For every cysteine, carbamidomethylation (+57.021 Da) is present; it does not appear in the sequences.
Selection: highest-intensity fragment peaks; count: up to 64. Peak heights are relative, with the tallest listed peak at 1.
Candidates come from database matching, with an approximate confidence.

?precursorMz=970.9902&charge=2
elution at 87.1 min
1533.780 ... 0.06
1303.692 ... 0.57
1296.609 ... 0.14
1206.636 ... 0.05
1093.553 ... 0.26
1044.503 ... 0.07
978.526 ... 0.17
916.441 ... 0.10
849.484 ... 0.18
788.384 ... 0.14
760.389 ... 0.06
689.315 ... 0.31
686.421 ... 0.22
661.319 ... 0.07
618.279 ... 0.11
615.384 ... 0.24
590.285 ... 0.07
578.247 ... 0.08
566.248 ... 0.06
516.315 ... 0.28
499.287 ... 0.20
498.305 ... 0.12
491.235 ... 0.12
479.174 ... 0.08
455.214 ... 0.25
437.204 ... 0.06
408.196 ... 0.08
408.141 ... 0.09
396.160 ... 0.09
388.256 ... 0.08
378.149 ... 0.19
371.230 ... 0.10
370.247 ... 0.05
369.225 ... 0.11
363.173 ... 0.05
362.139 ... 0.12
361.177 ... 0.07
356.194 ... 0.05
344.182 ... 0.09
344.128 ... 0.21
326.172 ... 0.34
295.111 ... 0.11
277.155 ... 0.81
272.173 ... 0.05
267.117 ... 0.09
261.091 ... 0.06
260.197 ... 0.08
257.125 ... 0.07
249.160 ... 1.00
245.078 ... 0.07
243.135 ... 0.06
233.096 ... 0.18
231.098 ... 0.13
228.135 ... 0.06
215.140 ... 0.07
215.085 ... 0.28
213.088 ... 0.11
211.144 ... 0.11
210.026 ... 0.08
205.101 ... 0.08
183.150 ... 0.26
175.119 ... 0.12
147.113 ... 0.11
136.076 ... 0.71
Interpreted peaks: imm. Y 136.076; y1 147.113; int(PI-CO) 183.150; int(MT-CO) 205.101; int(PI) 211.144; int(TE-H2O) 213.088; int(MT-H2O) 215.085; int(VQ) 228.135; int(TE) 231.098; int(MT) 233.096; int(DE) 245.078; a2 249.160; int(QQ) 257.125; y2 260.197; int(YM-CO) 267.117; b2 277.155; int(YM) 295.111; int(PID) 326.172; int(MTE-H2O) 344.128; int(VQQ) 356.194; int(MTE) 362.139; y3-H2O 370.247; y3-NH3 371.230; int(YMT-H2O) 378.149; y3 388.256; int(YMT) 396.160; int(DEY) 408.141; b3 408.196; int(EPID) 455.214; int(DEYA) 479.174; b4-H2O 491.235; y4-H2O 498.305; y4-NH3 499.287; y4 516.315; y5 615.384; int(PIDEY) 618.279; y6 686.421; int(PIDEYA) 689.315; y7 849.484; y8 978.526; y9 1093.553; y10 1206.636; y11 1303.692; y13 1533.780
Putative IDs: {"LYMTEPIDEYAVQQLK": "99%"}
Elemental formula: C88H137N19O28S; Theoretical neutral mass: 1939.9601 Da; Explained intensity: 84%; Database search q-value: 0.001; Measured neutral mass: 1939.966 Da; Termini: one end was not made by the enzyme; Order not fixed by the main ion series: L1-Y2, T4-E5

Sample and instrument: Recorded for this sample: organism: Montipora capitata; material: coral tissue and skeletal matrix. Proteolysis was carried out with trypsin. Recorded with HCD fragmentation (instrument: Q Exactive).